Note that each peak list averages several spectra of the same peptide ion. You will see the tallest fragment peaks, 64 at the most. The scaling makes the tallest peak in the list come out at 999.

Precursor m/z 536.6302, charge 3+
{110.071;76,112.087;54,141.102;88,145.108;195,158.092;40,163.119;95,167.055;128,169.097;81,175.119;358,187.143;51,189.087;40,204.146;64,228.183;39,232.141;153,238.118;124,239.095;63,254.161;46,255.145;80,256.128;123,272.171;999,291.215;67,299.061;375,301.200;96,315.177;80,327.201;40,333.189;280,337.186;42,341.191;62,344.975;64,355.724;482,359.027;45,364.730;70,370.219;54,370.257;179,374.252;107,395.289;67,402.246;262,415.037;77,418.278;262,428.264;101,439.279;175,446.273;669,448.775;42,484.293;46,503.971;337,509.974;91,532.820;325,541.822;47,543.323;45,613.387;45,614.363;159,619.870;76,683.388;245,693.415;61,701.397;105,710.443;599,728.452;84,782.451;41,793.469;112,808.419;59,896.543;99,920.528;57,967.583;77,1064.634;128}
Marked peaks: 112.087 -> imm R-NH3; 141.102 -> internal PA-CO; 145.108 -> whole tag; 158.092 -> y1-NH3; 169.097 -> internal PA; 175.119 -> y1; 204.146 -> a1; 232.141 -> b1; 238.118 -> internal PAS-H2O; 254.161 -> y2-H2O; 255.145 -> y2-NH3; 256.128 -> internal PAS; 272.171 -> y2; 315.177 -> b2-H2O; 333.189 -> b2; 341.191 -> y3-H3PO4; 355.724 -> y5-H3PO4^2; 370.257 -> internal PK[iTRAQ4plex]; 418.278 -> a3; 428.264 -> b3-H2O; 446.273 -> b3; 448.775 -> y7-H3PO4^2; 484.293 -> y8-H3PO4^2; 503.971 -> parent-H3PO4^3; 532.820 -> y9-H3PO4^2; 543.323 -> b4; 613.387 -> y4-H3PO4; 614.363 -> b5; 619.870 -> b10-H3PO4^2; 683.388 -> b6-H2O; 701.397 -> b6; 710.443 -> y5-H3PO4; 782.451 -> b7-H2O; 808.419 -> y5; 896.543 -> y7-H3PO4; 967.583 -> y8-H3PO4; 1064.634 -> y9-H3PO4
Assignment: [iTRAQ4plex]-STLPASVPK[iTRAQ4plex]S[Phospho]PR (99%)
PTMs: an iTRAQ 4-plex tag on the N-terminus, an iTRAQ 4-plex tag on K9 and phosphorylation on S10
Theoretical neutral mass: 1606.8687 Da

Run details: The biological source of the sample is Mus musculus. Which fragmentation method? HCD.